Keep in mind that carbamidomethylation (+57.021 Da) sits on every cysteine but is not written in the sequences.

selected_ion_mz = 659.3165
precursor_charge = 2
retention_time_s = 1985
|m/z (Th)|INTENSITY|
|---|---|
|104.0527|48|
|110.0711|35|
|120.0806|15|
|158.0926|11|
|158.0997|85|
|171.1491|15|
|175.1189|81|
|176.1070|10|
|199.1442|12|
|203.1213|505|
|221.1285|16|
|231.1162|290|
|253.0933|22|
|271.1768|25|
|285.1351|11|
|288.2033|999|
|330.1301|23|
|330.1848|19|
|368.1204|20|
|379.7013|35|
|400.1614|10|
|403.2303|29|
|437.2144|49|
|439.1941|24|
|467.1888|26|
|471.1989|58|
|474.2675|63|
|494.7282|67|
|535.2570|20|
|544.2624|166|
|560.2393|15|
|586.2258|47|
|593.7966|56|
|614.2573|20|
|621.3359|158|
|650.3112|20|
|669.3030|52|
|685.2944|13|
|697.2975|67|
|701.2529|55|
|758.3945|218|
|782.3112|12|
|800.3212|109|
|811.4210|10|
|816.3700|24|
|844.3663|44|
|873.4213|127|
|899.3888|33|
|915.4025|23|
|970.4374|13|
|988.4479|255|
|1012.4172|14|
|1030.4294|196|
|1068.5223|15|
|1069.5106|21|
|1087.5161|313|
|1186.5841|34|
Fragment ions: y2 288.2033 | a2 203.1213 | y9 1087.5161 | b2 231.1162 | y8 988.4479 | y6 758.3945 | b9 1030.4294 | y9^2+ 544.2624 | y5 621.3359 | y7 873.4213 | y1 175.1189 | b6 697.2975 | y8^2+ 494.7282 | y4 474.2675 | internal DHFA 471.1989 | y10^2+ 593.7966 | a6 669.3030 | y7^2+ 437.2144 | Imm-M 104.0527 | b7 844.3663 | Imm-H 110.0711 | y6^2+ 379.7013 | y10 1186.5841 | y3 403.2303 | internal VDDH 467.1888 | y2-NH3 271.1768 | a7 816.3700 | internal VDD 330.1301 | b8 915.4025 | internal DH 253.0933 | y9-H2O 1069.5106 | y9-H2O^2+ 535.2570 | internal DDH 368.1204 | precursor-H2O^2+ 650.3112 | b3 330.1848 | b5 560.2393 | internal VV-CO 171.1491 | Imm-F 120.0806 | b9-H2O 1012.4172 | y8-H2O 970.4374 | internal VV 199.1442 | y1-NH3 158.0926 | internal HF 285.1351 | internal DHF 400.1614
Likeliest peptide: MVVDDHFADIR (99%)
Modifications: none | Calculated monoisotopic mass: 1316.6183 Da | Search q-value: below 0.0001 | Observed mass: 1316.618 Da

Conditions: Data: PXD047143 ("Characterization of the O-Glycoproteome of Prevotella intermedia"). The sample was taken from Prevotella intermedia ATCC 25611 = DSM 20706. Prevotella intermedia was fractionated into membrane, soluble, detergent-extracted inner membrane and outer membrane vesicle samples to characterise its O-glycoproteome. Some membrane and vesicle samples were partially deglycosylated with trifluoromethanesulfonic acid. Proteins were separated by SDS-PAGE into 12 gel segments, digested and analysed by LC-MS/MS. Sample details: strain: ATCC 25611. The proteins underwent trypsin digestion. Spectrometer: Orbitrap Fusion Lumos.